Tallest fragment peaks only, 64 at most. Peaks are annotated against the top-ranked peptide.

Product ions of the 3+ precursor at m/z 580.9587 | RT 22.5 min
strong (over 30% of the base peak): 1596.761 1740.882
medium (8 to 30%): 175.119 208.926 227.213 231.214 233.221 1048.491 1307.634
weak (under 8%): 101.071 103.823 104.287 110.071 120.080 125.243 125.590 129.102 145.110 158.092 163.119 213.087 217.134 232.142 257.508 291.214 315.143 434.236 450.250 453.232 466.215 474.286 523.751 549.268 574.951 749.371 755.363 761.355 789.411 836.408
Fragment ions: 175.119: y1; 434.236: y4; 549.268: y5; 749.371: y7; 836.408: y8; 1048.491: y10; 755.363: y14(2+); 232.142: b1; 450.250: b3; 453.232: b7(2+); 1307.634: b11; 158.092: y1-NH3; 574.951: p-H2O(3+); 120.080: immonium F; 145.110: tag ion
Rank 1: (itraq4)-SAFSRPDSLSDATSR (0.99)
Mods: an iTRAQ 4-plex tag on the N-terminus
Calculated monoisotopic mass: 1739.8560 Da
Mass error: -1.0 ppm
Intensity explained: 26%
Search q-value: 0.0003
Precursor neutral mass: 1739.854 Da

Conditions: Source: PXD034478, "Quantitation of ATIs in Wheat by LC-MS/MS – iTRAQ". The study covers Triticum aestivum and Triticum turgidum subsp. durum. Conditions of this sample: material: wholemeal flour (grain); extract: total extractable protein (50% 1-propanol, Tris-HCl, DTT), tryptic peptides; itraq mix: control cultivar (114, 116) and ATI-silenced line (115, 117). Proteolysis was carried out with trypsin. Instrument for these spectra: Q Exactive HF.